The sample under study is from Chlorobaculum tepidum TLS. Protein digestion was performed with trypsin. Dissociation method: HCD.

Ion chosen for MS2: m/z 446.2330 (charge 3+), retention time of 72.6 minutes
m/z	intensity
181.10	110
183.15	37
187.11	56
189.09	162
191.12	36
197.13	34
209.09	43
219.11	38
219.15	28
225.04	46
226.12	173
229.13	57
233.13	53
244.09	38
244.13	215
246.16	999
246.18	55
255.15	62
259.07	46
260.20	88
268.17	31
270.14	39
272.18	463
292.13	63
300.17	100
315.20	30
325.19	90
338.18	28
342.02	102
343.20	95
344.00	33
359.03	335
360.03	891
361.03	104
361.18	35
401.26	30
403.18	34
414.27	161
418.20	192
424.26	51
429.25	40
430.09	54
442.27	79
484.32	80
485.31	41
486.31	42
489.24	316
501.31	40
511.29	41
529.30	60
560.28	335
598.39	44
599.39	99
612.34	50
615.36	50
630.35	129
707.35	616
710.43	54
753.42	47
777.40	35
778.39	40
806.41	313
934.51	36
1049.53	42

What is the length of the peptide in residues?
Number of residues: 13.

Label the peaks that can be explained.
- 181.10: y3^2+
- 187.11: internal SV
- 189.09: b2
- 191.12: internal FA-28
- 219.11: internal FA
- 229.13: y2-17
- 244.09: internal AGD
- 244.13: internal DK
- 246.16: y2
- 270.14: b3-18
- 343.20: internal VDK
- 361.18: y3
- 403.18: b4
- 418.20: y4
- 442.27: internal VDKV
- 489.24: y5
- 560.28: y6
- 612.34: b6-18
- 630.35: b6
- 707.35: y7
- 806.41: y8
- 934.51: y9
- 1049.53: y10

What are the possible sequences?
TSVDKVFAAGDAR (prob. 99%)

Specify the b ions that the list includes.
b2, b4 and b6.